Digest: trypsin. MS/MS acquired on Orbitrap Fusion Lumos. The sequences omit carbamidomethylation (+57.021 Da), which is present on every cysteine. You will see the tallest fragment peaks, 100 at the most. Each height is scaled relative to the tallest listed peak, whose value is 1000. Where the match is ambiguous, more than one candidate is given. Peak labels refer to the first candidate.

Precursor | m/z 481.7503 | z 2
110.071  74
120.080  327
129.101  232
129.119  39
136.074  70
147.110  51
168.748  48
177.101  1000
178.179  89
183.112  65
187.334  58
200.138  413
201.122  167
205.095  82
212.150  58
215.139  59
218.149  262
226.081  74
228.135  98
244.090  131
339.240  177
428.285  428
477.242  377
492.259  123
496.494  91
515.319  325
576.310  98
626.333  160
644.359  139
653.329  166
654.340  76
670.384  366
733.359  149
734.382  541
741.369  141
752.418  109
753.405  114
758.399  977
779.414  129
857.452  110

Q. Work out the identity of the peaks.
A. y2+ +KA at 218.149 | y4+ +PL at 428.285 | y5+ +S at 515.319 | y6+ +E at 644.359 | y7+ +N at 758.399 | b2+ +GF at 205.095 | y2-H2O+ at 200.138 | y2-NH3+ at 201.122 | y7-NH3+ at 741.369 | a2+ at 177.101 | int(NE-H2O) at 226.081 | int(NE) at 244.090 | int(PLK) at 339.240 | Imm-F at 120.080

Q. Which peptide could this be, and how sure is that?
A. GFNESPLKA, near certain

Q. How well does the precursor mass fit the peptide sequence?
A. Using the theoretical m/z of 481.7507, one obtains an error of -0.9 ppm.

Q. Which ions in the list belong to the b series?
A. b2.